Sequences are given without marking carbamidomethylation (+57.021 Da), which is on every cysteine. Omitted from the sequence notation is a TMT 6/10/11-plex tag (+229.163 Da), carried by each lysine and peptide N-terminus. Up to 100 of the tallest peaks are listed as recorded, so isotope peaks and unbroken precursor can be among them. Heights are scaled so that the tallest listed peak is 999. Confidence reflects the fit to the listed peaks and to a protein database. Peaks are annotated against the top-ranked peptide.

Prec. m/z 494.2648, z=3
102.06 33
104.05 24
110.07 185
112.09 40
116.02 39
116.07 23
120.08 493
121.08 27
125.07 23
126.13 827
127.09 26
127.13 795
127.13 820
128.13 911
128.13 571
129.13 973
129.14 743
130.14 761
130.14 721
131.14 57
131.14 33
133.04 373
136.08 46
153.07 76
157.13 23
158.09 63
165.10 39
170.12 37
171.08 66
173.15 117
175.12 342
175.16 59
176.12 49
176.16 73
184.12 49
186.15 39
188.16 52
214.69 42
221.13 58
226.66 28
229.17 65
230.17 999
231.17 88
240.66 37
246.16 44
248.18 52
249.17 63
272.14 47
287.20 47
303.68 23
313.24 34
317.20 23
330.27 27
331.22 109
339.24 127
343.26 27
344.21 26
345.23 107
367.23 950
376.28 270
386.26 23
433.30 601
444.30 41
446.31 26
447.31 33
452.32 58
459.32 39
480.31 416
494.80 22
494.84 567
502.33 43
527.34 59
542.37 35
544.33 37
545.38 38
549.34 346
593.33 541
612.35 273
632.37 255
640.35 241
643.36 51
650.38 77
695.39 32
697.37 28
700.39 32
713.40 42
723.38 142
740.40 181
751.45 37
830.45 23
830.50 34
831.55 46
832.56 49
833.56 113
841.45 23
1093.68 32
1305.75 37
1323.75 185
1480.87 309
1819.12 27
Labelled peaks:
y1 376.28
y2 433.30
y3 593.33
y4 740.40
y5 841.45
b1 367.23
b1²⁺ 184.12
b2 480.31
b2²⁺ 240.66
b3 640.35
b4-H2O 723.38
a1 339.24
a2 452.32
a3 612.35
H immonium 110.07
F immonium 120.08
C(cam) immonium 133.04
intact tag 230.17
reporter ion 126.13
reporter ion 127.13
reporter ion 127.13
reporter ion 128.13
reporter ion 128.13
reporter ion 129.13
reporter ion 129.14
reporter ion 130.14
reporter ion 130.14
reporter ion 131.14
reporter ion 131.14
F immonium+i 121.08
intact tag+i 231.17
Match: HLCTFCGK
Confidence: near certain, 99%
Runners-up: none found
PTMs: only the fixed ones
Calculated monoisotopic mass: 1479.7732 Da
Protein match: Transcription factor Ovo-like 2 (OVOL2, Q9BRP0)
Species: Homo sapiens
Precursor neutral mass: 1479.773 Da
Stretches of unproven order: none

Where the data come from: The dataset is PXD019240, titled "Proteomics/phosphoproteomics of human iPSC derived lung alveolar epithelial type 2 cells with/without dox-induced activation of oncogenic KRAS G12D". Sample source (organism): Homo sapiens. Conditions of this sample: strain: iPSC line with NKX2-1 GFP and SFTPC tdTomato reporters; material: iPSC-derived alveolar epithelial type 2 cells; genotype: doxycycline-inducible KRAS G12D in AAVS1; extract: whole proteome; tmt mix: doxycycline vs vehicle. The enzyme used for digestion was trypsin. The instrument in this experiment was Q Exactive HF-X. Fragments with a clear isotope pattern were recalculated as singly charged ions.